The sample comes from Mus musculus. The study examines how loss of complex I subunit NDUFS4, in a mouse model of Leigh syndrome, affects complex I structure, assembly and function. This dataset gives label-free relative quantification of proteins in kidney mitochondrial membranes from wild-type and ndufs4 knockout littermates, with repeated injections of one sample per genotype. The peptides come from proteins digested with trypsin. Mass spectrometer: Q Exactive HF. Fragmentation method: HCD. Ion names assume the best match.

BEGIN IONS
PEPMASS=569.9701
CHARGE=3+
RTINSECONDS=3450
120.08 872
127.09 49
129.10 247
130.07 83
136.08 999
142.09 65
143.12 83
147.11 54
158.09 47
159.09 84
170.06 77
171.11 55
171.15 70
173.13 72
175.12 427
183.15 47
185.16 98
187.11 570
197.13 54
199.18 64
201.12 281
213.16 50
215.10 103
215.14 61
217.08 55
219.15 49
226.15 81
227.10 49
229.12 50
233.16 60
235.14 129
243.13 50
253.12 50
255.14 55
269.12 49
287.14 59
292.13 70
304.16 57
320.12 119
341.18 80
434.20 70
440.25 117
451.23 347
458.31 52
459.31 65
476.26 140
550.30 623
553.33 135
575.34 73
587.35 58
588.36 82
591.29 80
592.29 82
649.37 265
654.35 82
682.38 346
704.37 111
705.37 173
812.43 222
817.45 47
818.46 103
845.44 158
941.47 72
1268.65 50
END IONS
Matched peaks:
  136.08 Y immonium
  120.08 F immonium
  550.30 y4+
  187.11 a2+
  175.12 y1+
  451.23 y3+
  682.38 int PKDVLE
  649.37 y5+
  812.43 y6+
  553.33 int PKDVL
  440.25 b4+
  215.10 b2+
  185.16 int VL-CO
  654.35 b6+
  226.15 int PK
  341.18 int PKD
  941.47 y7+
  434.20 y3-NH3+
  215.14 int LE-CO
  287.14 y2-NH3+
  304.16 y2+
  197.13 int VP
  213.16 int VL
  243.13 int LE
  1268.65 y10+
  158.09 y1-NH3+
Potential peptides:
1. DVPKDVLEYVVFER (99%)
Elemental formula: C79H122N18O24
Monoisotopic mass: 1706.8879 Da
Matched intensity: 64%
Bond coverage: 10 of 13
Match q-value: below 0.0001
Protein match: Large ribosomal subunit protein mL45 (Mrpl45, Q9D0Q7)
Protein's organism: Mus musculus
Residues the ladder does not order: D1-V2, P3-K4, D5-V6